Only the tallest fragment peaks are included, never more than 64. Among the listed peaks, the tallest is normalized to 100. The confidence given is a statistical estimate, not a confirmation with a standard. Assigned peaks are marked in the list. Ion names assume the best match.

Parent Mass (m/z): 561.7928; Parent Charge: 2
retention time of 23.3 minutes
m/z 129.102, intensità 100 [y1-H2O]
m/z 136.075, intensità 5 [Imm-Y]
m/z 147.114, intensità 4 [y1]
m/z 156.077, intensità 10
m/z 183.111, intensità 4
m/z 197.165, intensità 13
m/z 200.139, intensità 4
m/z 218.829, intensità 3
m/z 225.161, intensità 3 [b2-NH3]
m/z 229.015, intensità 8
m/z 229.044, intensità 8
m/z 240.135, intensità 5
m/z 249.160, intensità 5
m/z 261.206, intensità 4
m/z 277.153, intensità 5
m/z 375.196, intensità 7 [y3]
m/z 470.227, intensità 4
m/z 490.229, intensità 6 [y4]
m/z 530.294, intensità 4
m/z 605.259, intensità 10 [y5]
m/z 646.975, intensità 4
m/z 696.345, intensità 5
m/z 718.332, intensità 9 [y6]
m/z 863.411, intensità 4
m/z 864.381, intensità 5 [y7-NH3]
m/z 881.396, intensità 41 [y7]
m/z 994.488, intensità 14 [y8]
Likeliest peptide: KIYIDDNNK
Reliability: very high
Lower-ranked matches: none
Mods: none | Precursor error: -0.6 ppm | Protein match: Phosphatidylinositol 5-phosphate 4-kinase type-2 alpha (PIP4K2A, P48426) | Location: 244-252 | Observed mass: 1121.571 Da

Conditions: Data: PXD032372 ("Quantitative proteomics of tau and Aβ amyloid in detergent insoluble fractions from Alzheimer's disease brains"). Organism: Homo sapiens. The sample: material: frontal cortex; clinical group: Alzheimer's disease. Enzyme: Lys-N. Acquired on Orbitrap Eclipse with HCD.